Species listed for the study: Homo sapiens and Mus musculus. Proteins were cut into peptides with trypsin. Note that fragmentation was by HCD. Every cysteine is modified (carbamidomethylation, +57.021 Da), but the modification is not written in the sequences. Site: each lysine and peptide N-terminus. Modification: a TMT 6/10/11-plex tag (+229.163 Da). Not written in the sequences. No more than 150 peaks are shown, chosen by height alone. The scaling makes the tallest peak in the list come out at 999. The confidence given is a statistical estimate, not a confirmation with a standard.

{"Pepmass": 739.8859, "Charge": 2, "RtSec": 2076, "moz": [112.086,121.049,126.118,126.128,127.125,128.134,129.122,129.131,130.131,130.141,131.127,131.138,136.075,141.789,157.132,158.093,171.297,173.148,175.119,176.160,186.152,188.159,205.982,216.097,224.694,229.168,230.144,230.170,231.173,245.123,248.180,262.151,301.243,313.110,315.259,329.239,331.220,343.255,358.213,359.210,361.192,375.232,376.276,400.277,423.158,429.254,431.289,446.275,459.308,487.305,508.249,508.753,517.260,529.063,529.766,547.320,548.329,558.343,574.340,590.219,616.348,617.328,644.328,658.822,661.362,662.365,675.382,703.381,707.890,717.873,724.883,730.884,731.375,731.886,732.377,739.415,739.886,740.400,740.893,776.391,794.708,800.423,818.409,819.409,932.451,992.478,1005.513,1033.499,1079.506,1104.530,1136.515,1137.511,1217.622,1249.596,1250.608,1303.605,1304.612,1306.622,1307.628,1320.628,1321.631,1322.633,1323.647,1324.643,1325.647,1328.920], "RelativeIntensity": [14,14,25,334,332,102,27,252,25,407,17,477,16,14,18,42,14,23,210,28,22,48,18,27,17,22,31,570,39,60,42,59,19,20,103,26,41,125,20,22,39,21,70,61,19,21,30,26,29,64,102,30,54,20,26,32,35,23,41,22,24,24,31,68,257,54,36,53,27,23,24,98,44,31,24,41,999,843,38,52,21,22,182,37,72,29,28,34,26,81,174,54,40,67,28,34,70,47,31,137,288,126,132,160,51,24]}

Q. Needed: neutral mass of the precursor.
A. 1477.757 Da, found by subtracting 1.00728 from the m/z and multiplying the difference by 2.

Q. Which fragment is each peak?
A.
ion	m/z
y1	175.119
y2	262.151
y3	375.232
y4	446.275
y5	547.320
y6	661.362
y7	776.391
y10	1079.506
y11	1136.515
b1	343.255
b2	400.277
b3	487.305
b4	574.340
b5	703.381
b6	818.409
b7	932.451
b8	1033.499
b9	1104.530
b10	1217.622
y1-NH3	158.093
y2-NH3	245.123
a1	315.259
a3	459.308
prec-H2O(2+)	730.884
prec-NH3(2+)	731.375
prec(2+)	739.886
internal NT	216.097
imm(R-NH3)	112.086
whole tag	230.170
reporter ion	126.118
reporter ion	126.128
reporter ion	127.125
reporter ion	128.134
reporter ion	129.131
reporter ion	130.131
reporter ion	130.141
reporter ion	131.138
whole tag iso1	231.173
y6 iso1	662.365
b6 iso1	819.409
y11 iso1	1137.511

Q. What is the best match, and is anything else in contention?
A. LGSSEDNTALSR (prob. 99%)

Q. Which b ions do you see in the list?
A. b1, b2, b3, b4, b5, b6, b7, b8, b9 and b10.

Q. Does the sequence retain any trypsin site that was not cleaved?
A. No site was missed.

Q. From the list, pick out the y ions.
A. y1, y2, y3, y4, y5, y6, y7, y10 and y11.